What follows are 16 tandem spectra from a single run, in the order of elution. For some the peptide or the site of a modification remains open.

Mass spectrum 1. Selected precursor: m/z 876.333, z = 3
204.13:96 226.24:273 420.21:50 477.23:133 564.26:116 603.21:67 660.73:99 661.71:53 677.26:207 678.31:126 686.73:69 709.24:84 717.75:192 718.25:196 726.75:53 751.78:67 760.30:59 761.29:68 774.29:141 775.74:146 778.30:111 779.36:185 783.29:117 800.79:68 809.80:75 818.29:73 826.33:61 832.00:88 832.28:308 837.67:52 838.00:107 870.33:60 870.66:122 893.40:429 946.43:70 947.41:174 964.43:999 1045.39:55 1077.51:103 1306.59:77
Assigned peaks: 204.13 = y2 | 420.21 = y4 | 477.23 = y5 | 564.26 = y6 | 677.26 = b5 | 678.31 = y7 | 726.75 = b12-H3PO4²⁺ | 760.30 = b6-H2O | 775.74 = b12²⁺ | 778.30 = b6 | 779.36 = y8 | 783.29 = b13-H3PO4²⁺ | 832.28 = b13²⁺ | 870.33 = p-H2O³⁺ | 870.66 = p-NH3³⁺ | 893.40 = y9 | 946.43 = y10-H2O | 947.41 = y10-NH3 | 964.43 = y10 | 1077.51 = y11 | 1306.59 = y13
Ranking:
1. M[Oxidation]DREETS[Phospho]DNM[Oxidation]DNIANTNSGSEGK	fairly confident, 95%
Matched intensity: 66% | Bonds covered: 12 of 22

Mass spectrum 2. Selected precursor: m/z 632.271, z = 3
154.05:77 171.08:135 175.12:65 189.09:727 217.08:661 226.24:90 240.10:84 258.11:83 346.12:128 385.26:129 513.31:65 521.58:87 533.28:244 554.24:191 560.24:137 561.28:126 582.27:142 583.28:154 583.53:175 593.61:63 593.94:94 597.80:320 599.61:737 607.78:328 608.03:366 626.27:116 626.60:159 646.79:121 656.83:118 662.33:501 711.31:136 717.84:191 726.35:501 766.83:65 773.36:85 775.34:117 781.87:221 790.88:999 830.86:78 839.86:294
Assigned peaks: 175.12 = y1 | 189.09 = a2 | 217.08 = b2 | 240.10 = EQ-H2O internal | 258.11 = EQ internal | 346.12 = b3 | 533.28 = y9-H3PO4²⁺ | 560.24 = y13³⁺ | 561.28 = y5-H3PO4 | 582.27 = y9²⁺ | 597.80 = y10-H3PO4²⁺ | 599.61 = p-H3PO4³⁺ | 626.27 = p-H2O³⁺ | 626.60 = p-NH3³⁺ | 646.79 = y10²⁺ | 662.33 = y11-H3PO4²⁺ | 711.31 = y11²⁺ | 726.35 = y12-H3PO4²⁺ | 766.83 = y12-NH3²⁺ | 775.34 = y12²⁺ | 790.88 = y13-H3PO4²⁺ | 830.86 = y13-H2O²⁺ | 839.86 = y13²⁺
Ranking:
1. SEEQEEGYRKPS[Phospho]YGR	confident, 99%
Matched intensity: 72% | Bonds covered: 6 of 14

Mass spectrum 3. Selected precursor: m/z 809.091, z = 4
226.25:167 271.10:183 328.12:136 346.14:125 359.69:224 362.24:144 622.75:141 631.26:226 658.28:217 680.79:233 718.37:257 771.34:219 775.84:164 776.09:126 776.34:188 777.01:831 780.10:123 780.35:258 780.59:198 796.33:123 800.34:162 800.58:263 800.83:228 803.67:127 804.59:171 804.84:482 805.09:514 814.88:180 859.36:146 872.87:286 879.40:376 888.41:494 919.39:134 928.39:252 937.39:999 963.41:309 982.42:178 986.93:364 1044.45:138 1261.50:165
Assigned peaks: 271.10 = b4-H2O | 328.12 = b5-H2O | 346.14 = b5 | 359.69 = y7²⁺ | 362.24 = y3 | 658.28 = b8 | 718.37 = y7 | 804.59 = p-H2O⁴⁺ | 804.84 = p-NH3⁴⁺ | 805.09 = p-NH3⁴⁺ 13C | 859.36 = y24³⁺ | 872.87 = y16²⁺ | 888.41 = y17-H3PO4²⁺ | 928.39 = y17-H2O²⁺ | 937.39 = y17²⁺ | 963.41 = y27³⁺ | 982.42 = y28³⁺ | 986.93 = y18²⁺ | 1261.50 = b14
Ranking:
1. GGSSGPNTSSSNNNVEEEDRVGSSS[Phospho]PGSDSKK	tentative, 60%
2. GGSSGPNTSSSNNNVEEEDRVGS[Phospho]SSPGSDSKK	doubtful, 15%
3. GGSSGPNTSSSNNNVEEEDRVGSS[Phospho]SPGSDSKK	doubtful, 15%
Positional isomers that this scan does not fully resolve.

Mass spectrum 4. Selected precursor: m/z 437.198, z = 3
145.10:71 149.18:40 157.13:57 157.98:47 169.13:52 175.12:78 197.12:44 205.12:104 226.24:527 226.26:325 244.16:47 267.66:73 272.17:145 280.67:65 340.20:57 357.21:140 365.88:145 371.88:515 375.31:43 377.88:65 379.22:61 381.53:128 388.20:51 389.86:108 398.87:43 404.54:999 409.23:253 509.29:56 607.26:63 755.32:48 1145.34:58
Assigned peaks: 175.12 = y1 | 205.12 = y3²⁺ | 272.17 = y2 | 381.53 = y9³⁺ | 404.54 = p-H3PO4³⁺ | 409.23 = y3 | 607.26 = b5-H3PO4 | 755.32 = y6-NH3
Ranking:
1. S[Phospho]LRTS[Phospho]PVHPR	tentative, 45%
2. SLRT[Phospho]S[Phospho]PVHPR	doubtful, 35%
3. S[Phospho]LRT[Phospho]SPVHPR	doubtful, 10%
Positional isomers that this scan does not fully resolve.

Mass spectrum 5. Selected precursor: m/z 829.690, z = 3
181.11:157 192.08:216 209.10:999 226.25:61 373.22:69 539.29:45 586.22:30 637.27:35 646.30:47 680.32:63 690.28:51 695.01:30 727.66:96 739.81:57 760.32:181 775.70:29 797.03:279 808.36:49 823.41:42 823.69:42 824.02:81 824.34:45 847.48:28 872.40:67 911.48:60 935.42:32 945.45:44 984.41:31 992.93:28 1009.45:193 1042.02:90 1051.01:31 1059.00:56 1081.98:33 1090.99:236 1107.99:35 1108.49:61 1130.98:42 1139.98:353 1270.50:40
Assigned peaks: 181.11 = a2 | 209.10 = b2 | 373.22 = y3 | 539.29 = y5-H3PO4 | 637.27 = y5 | 646.30 = b7-H3PO4 | 680.32 = y12²⁺ | 690.28 = b14²⁺ | 739.81 = b15²⁺ | 760.32 = y21³⁺ | 797.03 = p-H3PO4³⁺ | 808.36 = p-CH4SO³⁺ | 823.41 = y16-H3PO4²⁺ | 823.69 = p-H2O³⁺ | 824.02 = p-NH3³⁺ | 872.40 = y16²⁺ | 911.48 = y8-H3PO4 | 935.42 = y18-H3PO4²⁺ | 945.45 = y8-CH4SO | 984.41 = y18²⁺ | 992.93 = y19-H3PO4²⁺ | 1009.45 = y8 | 1090.99 = y21-H3PO4²⁺ | 1107.99 = b22-H3PO4²⁺ | 1108.49 = b22-H3PO4²⁺ 13C | 1130.98 = y21-H2O²⁺ | 1139.98 = y21²⁺
Ranking:
1. AHPVDGS[Phospho]PATDGGHVPM[Oxidation]KPS[Phospho]PTR	fairly confident, 90%
Matched intensity: 81% | Bonds covered: 8 of 22

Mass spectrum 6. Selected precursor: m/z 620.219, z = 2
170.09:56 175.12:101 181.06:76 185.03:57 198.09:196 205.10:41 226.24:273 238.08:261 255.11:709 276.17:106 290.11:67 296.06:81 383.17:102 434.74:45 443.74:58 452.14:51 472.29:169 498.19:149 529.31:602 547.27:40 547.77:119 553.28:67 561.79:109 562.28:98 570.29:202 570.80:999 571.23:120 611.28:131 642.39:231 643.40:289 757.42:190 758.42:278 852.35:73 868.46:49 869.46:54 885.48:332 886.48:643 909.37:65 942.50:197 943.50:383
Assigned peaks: 175.12 = y1 | 290.11 = b3-H3PO4 | 571.23 = p-H3PO4²⁺ | 852.35 = y7 | 909.37 = y8
Ranking:
1. S[Phospho]YGGFDDDQR	fairly confident, 90%
Matched intensity: 5% | Bonds covered: 3 of 9

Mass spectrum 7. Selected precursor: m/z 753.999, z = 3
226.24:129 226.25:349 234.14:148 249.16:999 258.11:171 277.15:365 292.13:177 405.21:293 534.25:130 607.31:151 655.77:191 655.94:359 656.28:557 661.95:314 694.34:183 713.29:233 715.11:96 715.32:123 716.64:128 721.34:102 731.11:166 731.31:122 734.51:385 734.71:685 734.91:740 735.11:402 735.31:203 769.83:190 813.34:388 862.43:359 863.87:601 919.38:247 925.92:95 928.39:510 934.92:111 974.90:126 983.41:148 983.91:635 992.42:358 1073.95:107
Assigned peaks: 234.14 = y2 | 249.16 = a2 | 258.11 = QE internal | 277.15 = b2 | 292.13 = YQ internal | 405.21 = b3 | 534.25 = b4 | 607.31 = y6 | 655.77 = y13²⁺ | 661.95 = y19³⁺ | 694.34 = y7 | 713.29 = y14²⁺ | 721.34 = p-H3PO4³⁺ | 769.83 = y15²⁺ | 813.34 = y16²⁺ | 862.43 = y9 | 863.87 = y17²⁺ | 919.38 = y18-H2O²⁺ | 928.39 = y18²⁺ | 983.41 = y19-H2O²⁺ | 983.91 = y19-NH3²⁺ | 992.42 = y19²⁺ | 1073.95 = y20²⁺
Ranking:
1. LYQETSIDGHSS[Phospho]PASSSAQSK	fairly confident, 85%
2. LYQETSIDGHS[Phospho]SPASSSAQSK	doubtful, 15%
Positional isomers that this scan does not fully resolve.
Matched intensity: 59% | Bonds covered: 12 of 20

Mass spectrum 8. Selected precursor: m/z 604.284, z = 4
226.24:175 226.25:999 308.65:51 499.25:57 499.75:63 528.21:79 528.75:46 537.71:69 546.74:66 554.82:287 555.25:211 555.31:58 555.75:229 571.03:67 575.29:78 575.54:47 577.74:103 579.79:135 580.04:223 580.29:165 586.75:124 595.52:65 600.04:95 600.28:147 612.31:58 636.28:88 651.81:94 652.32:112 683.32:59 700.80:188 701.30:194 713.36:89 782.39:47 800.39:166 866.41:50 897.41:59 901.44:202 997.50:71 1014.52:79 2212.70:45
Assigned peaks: 308.65 = b6-H3PO4²⁺ | 499.25 = y10-NH3²⁺ | 499.75 = y10-NH3²⁺ 13C | 528.21 = b11-H2O²⁺ | 577.74 = b12-H2O²⁺ | 579.79 = p-H3PO4⁴⁺ | 580.04 = p-H3PO4⁴⁺ 13C | 580.29 = p-H3PO4⁴⁺ 13C2 | 586.75 = b12²⁺ | 612.31 = y6 | 636.28 = b13²⁺ | 651.81 = b14-H3PO4²⁺ | 652.32 = b14-H3PO4²⁺ 13C | 700.80 = b14²⁺ | 701.30 = b14²⁺ 13C | 713.36 = y7 | 800.39 = y8 | 901.44 = y9 | 997.50 = y10-NH3 | 1014.52 = y10
Ranking:
1. HKGSHS[Phospho]GTGGSVVELTSTSSHGPK	tentative, 40%
2. HKGS[Phospho]HSGTGGSVVELTSTSSHGPK	tentative, 40%
Positional isomers that this scan does not fully resolve.

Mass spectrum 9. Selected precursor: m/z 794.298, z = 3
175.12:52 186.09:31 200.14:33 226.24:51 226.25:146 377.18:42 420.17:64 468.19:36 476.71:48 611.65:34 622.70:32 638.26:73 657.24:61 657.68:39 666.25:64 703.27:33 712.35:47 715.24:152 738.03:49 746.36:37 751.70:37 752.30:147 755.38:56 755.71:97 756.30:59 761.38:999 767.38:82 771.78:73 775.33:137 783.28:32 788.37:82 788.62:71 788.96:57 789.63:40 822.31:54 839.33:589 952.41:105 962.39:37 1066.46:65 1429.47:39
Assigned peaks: 175.12 = y1 | 186.09 = AN internal | 377.18 = y3 | 420.17 = y7²⁺ | 476.71 = y8²⁺ | 622.70 = b11²⁺ | 638.26 = y5 | 666.25 = b13-H3PO4²⁺ | 715.24 = b13²⁺ | 752.30 = y6 | 771.78 = b14²⁺ | 775.33 = y7-CH4SO | 788.62 = p-NH3³⁺ | 822.31 = y7-NH3 | 839.33 = y7 | 952.41 = y8 | 1066.46 = y9 | 1429.47 = b13
Ranking:
1. AS[Phospho]SGIEAHS[Phospho]DEANISNNM[Oxidation]SDR	tentative, 40%
2. ASS[Phospho]GIEAHS[Phospho]DEANISNNM[Oxidation]SDR	doubtful, 35%
3. AS[Phospho]S[Phospho]GIEAHSDEANISNNM[Oxidation]SDR	doubtful, 15%
Positional isomers that this scan does not fully resolve.

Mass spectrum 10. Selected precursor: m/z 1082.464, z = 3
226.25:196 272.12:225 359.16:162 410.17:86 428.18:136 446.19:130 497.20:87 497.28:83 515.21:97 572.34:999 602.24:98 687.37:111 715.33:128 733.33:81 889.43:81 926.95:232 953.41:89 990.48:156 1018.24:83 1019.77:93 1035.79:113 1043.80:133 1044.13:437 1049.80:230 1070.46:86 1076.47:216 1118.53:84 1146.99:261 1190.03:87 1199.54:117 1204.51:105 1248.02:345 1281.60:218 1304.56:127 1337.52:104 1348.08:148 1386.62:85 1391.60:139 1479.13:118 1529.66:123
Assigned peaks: 272.12 = b3-H2O | 359.16 = b4-H2O | 446.19 = b5-H2O | 572.34 = y5 | 687.37 = y6 | 733.33 = b8-H2O | 889.43 = y8 | 926.95 = y16²⁺ | 953.41 = b10 | 990.48 = y9 | 1019.77 = y28³⁺ | 1049.80 = p-H3PO4³⁺ | 1076.47 = p-H2O³⁺ | 1118.53 = y10 | 1146.99 = y20²⁺ | 1204.51 = y21²⁺ | 1248.02 = y22²⁺ | 1281.60 = y11 | 1304.56 = y23²⁺ | 1337.52 = b25²⁺ | 1348.08 = y24²⁺ | 1391.60 = y25²⁺
Ranking:
1. STTSSSSLSDGDTS[Phospho]PHHTVYQTSDDPQTVK	leaning, 80%
2. STTSSSSLSDGDT[Phospho]SPHHTVYQTSDDPQTVK	doubtful, 10%
Positional isomers that this scan does not fully resolve.

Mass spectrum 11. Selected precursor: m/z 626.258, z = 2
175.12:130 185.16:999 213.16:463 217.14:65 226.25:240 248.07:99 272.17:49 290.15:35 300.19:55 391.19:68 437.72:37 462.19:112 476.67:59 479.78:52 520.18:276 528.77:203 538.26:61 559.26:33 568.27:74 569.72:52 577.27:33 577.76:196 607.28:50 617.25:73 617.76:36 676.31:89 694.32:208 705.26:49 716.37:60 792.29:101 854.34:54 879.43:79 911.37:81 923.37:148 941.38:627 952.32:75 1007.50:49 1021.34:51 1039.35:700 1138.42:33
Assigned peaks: 175.12 = y1 | 185.16 = a2 | 213.16 = b2 | 248.07 = SC[Carbamidomethyl] internal | 290.15 = y2 | 300.19 = b3 | 391.19 = y3 | 476.67 = y7²⁺ | 520.18 = y8²⁺ | 538.26 = y4 | 569.72 = y9²⁺ | 577.27 = p-H3PO4²⁺ | 607.28 = y5-H3PO4 | 617.25 = p-H2O²⁺ | 694.32 = y6-H3PO4 | 705.26 = y5 | 792.29 = y6 | 854.34 = y7-H3PO4 | 941.38 = y8-H3PO4 | 952.32 = y7 | 1021.34 = y8-H2O | 1039.35 = y8 | 1138.42 = y9
Ranking:
1. LVSC[Carbamidomethyl]SS[Phospho]FTDR	confident, 98%
Matched intensity: 73% | Bonds covered: 9 of 9

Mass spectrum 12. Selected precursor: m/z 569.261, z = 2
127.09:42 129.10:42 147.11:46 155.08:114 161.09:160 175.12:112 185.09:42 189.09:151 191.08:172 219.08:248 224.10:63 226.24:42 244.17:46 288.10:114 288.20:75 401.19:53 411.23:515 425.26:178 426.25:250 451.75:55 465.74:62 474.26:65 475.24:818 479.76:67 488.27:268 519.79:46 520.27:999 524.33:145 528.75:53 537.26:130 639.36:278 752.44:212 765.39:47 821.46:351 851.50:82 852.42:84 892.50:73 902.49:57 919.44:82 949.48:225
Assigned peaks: 155.08 = b2-CH4SO | 175.12 = y1 | 191.08 = a2 | 219.08 = b2 | 288.10 = b3-H3PO4 | 288.20 = y2 | 401.19 = b4-H3PO4 | 411.23 = y7-H3PO4²⁺ | 425.26 = y3 | 520.27 = p-H3PO4²⁺ | 524.33 = y4 | 537.26 = p-CH4SO²⁺ | 639.36 = y5 | 752.44 = y6 | 821.46 = y7-H3PO4 | 892.50 = y8-H3PO4 | 919.44 = y7
Ranking:
1. M[Oxidation]AS[Phospho]IDVHLR	confident, 99%
Matched intensity: 58% | Bonds covered: 7 of 8

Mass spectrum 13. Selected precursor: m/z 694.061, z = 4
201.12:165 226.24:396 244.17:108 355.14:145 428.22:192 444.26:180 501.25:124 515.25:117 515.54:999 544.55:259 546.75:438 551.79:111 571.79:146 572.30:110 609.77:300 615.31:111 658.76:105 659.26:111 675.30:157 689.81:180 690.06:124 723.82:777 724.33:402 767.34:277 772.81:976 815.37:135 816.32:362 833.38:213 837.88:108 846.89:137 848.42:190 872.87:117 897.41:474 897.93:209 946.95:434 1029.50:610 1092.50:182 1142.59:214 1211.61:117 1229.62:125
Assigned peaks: 201.12 = LS internal | 515.25 = b10²⁺ | 515.54 = y14³⁺ | 544.55 = y15³⁺ | 546.75 = y10²⁺ | 571.79 = b11²⁺ | 609.77 = y12-H3PO4²⁺ | 615.31 = b12²⁺ | 658.76 = y12²⁺ | 659.26 = y12²⁺ 13C | 675.30 = y13-H3PO4²⁺ | 689.81 = p-NH3⁴⁺ | 690.06 = p-NH3⁴⁺ 13C | 723.82 = y14-H3PO4²⁺ | 767.34 = y15-H3PO4²⁺ | 772.81 = y14²⁺ | 815.37 = b8-H2O | 816.32 = y15²⁺ | 833.38 = b8 | 872.87 = y16²⁺ | 1029.50 = b10 | 1092.50 = y10 | 1142.59 = b11 | 1211.61 = b12-H2O | 1229.62 = b12
Ranking:
1. TATSFHSTPVLSPMGS[Phospho]PPHSHSSMGR	fairly confident, 90%
Matched intensity: 69% | Bonds covered: 6 of 25

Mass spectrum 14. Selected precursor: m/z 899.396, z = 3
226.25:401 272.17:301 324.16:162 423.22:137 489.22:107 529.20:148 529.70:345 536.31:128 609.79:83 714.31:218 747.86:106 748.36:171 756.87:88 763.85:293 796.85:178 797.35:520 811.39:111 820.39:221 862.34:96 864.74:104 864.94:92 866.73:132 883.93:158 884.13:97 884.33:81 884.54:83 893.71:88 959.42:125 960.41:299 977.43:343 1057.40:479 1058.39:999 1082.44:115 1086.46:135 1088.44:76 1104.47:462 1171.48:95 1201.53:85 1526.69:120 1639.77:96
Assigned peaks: 272.17 = y2 | 324.16 = EPP internal | 423.22 = PPEV internal | 529.20 = y8²⁺ | 536.31 = PPEVI internal | 714.31 = b13²⁺ | 747.86 = y13-H3PO4²⁺ | 763.85 = b14²⁺ | 796.85 = y13²⁺ | 811.39 = b15-H2O²⁺ | 820.39 = b15²⁺ | 866.73 = p-H3PO4³⁺ | 893.71 = p-NH3³⁺ | 959.42 = y8-H3PO4 | 1057.40 = y8 | 1086.46 = b10-H2O | 1104.47 = b10 | 1201.53 = b11 | 1526.69 = b14 | 1639.77 = b15
Ranking:
1. LEDKDGETSEPPEVIPDYENS[Phospho]PR	fairly confident, 90%
Matched intensity: 46% | Bonds covered: 6 of 22

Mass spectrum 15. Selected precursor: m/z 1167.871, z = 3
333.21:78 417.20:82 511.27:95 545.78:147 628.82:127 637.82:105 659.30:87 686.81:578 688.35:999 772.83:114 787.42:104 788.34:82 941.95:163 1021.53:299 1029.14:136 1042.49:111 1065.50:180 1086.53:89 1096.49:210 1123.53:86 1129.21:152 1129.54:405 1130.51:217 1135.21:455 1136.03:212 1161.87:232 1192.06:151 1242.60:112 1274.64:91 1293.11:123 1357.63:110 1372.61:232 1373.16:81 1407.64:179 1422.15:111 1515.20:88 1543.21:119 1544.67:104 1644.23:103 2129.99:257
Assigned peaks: 333.21 = y3 | 417.20 = b4 | 511.27 = y9²⁺ | 545.78 = y10-H3PO4²⁺ | 637.82 = y12-H3PO4²⁺ | 659.30 = b7 | 686.81 = y12²⁺ | 688.35 = y6 | 772.83 = y14²⁺ | 787.42 = y7 | 788.34 = b8 | 941.95 = y17²⁺ | 1021.53 = y9 | 1042.49 = y19²⁺ | 1065.50 = b21²⁺ | 1086.53 = y21-H3PO4²⁺ | 1096.49 = y31³⁺ | 1135.21 = p-H3PO4³⁺ | 1161.87 = p-H2O³⁺ | 1192.06 = y22²⁺ | 1242.60 = y23²⁺ | 1274.64 = y12-H3PO4 | 1293.11 = y24²⁺ | 1357.63 = y25²⁺ | 1372.61 = y12 | 1373.16 = y26-H3PO4²⁺ | 1407.64 = b27²⁺ | 1422.15 = y26²⁺ | 1543.21 = y29²⁺ | 1544.67 = y14 | 1644.23 = y31²⁺ | 2129.99 = b21
Ranking:
1. ITSDGGQEETTLGESNPLKGDPSS[Phospho]PHVPEESVK	fairly confident, 95%
Matched intensity: 81% | Bonds covered: 15 of 32

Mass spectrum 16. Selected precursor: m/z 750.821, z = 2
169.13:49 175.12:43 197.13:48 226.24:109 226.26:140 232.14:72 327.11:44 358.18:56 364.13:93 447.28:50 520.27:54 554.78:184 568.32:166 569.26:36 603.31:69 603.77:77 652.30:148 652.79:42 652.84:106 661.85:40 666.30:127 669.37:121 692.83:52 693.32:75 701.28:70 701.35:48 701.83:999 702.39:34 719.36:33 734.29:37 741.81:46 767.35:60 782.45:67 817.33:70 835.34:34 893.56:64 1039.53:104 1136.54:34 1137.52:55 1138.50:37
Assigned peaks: 169.13 = a2 | 175.12 = y1 | 197.13 = b2 | 232.14 = y2 | 358.18 = y4-H3PO4 | 364.13 = b3 | 520.27 = y10-H3PO4²⁺ | 568.32 = y6-H3PO4 | 569.26 = y10²⁺ | 603.77 = y11-H3PO4²⁺ | 652.30 = y12-H3PO4²⁺ | 666.30 = y6 | 669.37 = y7-H3PO4 | 701.28 = y12²⁺ | 701.83 = p-H3PO4²⁺ | 734.29 = b6 | 741.81 = p-H2O²⁺ | 767.35 = y7 | 782.45 = y8-H3PO4 | 817.33 = b7-H2O | 835.34 = b7 | 1039.53 = y10-H3PO4 | 1137.52 = y10
Ranking:
1. VPS[Phospho]PC[Carbamidomethyl]LTPIGS[Phospho]GR	confident, 99%
Matched intensity: 69% | Bonds covered: 7 of 12

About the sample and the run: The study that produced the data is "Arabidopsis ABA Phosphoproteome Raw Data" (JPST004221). Material from Arabidopsis thaliana was analysed. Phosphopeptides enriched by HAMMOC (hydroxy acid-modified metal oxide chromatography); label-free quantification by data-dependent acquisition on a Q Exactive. Sample details: strain: Col-0; genotype: wild type; material: root; treatment: abscisic acid (ABA); dose: 50 µM; time: 0 min; extract: phosphopeptide enrichment (HAMMOC). Digested with trypsin. The spectra come from Q Exactive, and fragmentation was by HCD.